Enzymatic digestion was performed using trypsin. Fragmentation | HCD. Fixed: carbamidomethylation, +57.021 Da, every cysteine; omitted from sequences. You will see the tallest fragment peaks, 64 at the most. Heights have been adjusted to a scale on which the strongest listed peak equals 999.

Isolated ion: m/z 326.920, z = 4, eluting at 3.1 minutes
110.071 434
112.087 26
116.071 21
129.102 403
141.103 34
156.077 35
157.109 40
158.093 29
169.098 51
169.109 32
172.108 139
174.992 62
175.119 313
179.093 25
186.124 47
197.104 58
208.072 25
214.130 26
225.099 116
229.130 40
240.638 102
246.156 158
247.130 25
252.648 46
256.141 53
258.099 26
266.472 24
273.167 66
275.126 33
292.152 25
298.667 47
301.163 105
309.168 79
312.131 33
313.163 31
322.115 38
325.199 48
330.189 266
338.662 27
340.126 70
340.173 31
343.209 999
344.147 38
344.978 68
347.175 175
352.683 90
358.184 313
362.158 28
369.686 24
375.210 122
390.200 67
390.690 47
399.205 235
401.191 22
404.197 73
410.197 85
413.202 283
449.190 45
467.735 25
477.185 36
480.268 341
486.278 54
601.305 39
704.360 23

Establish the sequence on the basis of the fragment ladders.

Charge 4+ and m/z 326.920 put the neutral mass of the precursor at 1303.651 Da.

y ladder from the C-terminus, baseline water + proton = 19.018:
y1 175.119: +156.101 = R
y2 246.156: +71.037 = A
y3 343.209: +97.053 = P
y4 480.268: +137.059 = H
y6 704.360: +224.092 = a gap, perhaps H + S
Final y -> MH+: 600.30 = a gap that this step does not resolve

b series | from N-terminus | start H+ (1.007):
b2 214.130: +213.123 = a gap, perhaps G + R, or N + V
b3 301.163: +87.033 = S
b4 358.184: +57.021 = G
b5 486.278: +128.094 = K
b6 601.305: +115.027 = D

Putting the steps together: [213.123 Da]SGKD[224.092 Da]HPAR. This is not a full sequence.

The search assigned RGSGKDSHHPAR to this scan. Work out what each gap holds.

213.123 Da is RG, whose residues add up to 213.123.
224.092 Da is SH, whose residues add up to 224.091.
The whole peptide comes to 1303.649 Da, against 1303.651 measured.

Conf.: high
Fragment matches: imm H (110.071), imm R-NH3 (112.087), internal PA-CO (141.103), y1-H2O (157.109), y1-NH3 (158.093), internal PA (169.098), y3 2+ (172.108), y1 (175.119), internal GK (186.124), b2-NH3 (197.104), b2 (214.130), internal SH (225.099), y2-NH3 (229.130), y4 2+ (240.638), y2 (246.156), internal HH-CO (247.130), a3 (273.167), internal HH (275.126), b6-H2O 2+ (292.152), b3 (301.163), y5 2+ (309.168), internal DSH-H2O (322.115), y3-H2O (325.199), a4 (330.189), internal DSH (340.126), b4-H2O (340.173), y3 (343.209), internal SHH-H2O (344.147), y6 2+ (352.683), b4 (358.184), internal SHH (362.158), y7-H2O 2+ (401.191), b8-H2O 2+ (404.197), y7 2+ (410.197), b8 2+ (413.202), internal DSHH (477.185), y4 (480.268), b5 (486.278), b6 (601.305), y6 (704.360)